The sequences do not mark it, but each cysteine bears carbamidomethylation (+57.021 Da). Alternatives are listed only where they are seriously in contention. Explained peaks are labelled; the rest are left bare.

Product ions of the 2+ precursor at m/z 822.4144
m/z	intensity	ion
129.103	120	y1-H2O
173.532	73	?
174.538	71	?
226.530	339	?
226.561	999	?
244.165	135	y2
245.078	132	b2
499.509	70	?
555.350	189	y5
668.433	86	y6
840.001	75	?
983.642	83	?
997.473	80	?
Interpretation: EDMESAAEILPTIPK
Assignment confidence: 0.90
Molecular formula: C71H118N16O26S
Calculated mass: 1642.8124 Da
Explained intensity: 27%
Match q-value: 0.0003
Precursor neutral mass: 1642.814 Da

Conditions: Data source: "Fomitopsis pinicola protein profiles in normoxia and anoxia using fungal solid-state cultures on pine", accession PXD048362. The sample is from Fomitopsis pinicola. The digesting enzyme was trypsin. Instrument used: Orbitrap Exploris 480.